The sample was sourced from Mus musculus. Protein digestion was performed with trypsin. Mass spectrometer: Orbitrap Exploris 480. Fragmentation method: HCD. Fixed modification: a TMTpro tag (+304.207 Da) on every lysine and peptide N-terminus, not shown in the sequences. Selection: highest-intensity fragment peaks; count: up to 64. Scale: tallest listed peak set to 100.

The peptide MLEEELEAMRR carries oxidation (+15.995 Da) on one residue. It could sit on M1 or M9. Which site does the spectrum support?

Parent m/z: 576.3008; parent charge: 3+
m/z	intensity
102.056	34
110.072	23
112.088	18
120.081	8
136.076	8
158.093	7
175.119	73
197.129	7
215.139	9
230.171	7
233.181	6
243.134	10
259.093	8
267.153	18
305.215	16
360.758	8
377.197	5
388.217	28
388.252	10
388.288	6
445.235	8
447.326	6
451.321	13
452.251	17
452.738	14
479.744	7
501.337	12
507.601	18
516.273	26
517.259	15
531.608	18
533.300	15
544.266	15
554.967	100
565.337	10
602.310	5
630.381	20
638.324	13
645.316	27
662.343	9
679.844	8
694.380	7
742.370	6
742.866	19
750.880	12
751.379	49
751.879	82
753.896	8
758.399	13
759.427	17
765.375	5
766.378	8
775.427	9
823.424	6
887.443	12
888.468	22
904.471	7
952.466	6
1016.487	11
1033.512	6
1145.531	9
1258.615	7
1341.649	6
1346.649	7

The peptide is M(ox)LEEELEAMRR; the site is M1. The fragment evidence, y4^2+ at 267.153, y6^2+ at 388.217 and b1 at 452.251, agrees with M1 but not with M9.

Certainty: 0.99
Marked peaks:
mz,ion
554.967,precursor-CH4SO^3+
175.119,y1
102.056,imm(E)
388.217,y6^2+
645.316,y5-NH3
516.273,y4-NH3
888.468,b5-CH4SO
630.381,b3-CH4SO
112.088,imm(R-NH3)
267.153,y4^2+
452.251,b1
759.427,b4-CH4SO
305.215,cleaved tag
517.259,y8^2+
533.300,y4
452.738,y7^2+
638.324,y10^2+
758.399,y6-NH3
501.337,b2-CH4SO
887.443,y7-NH3
1016.487,y8-NH3
565.337,b2
662.343,y5
1145.531,y9-NH3
775.427,y6
445.235,y3-NH3
158.093,y1-NH3
1258.615,y10-NH3
694.380,b3
904.471,y7
952.466,b5
1033.512,y8
823.424,b4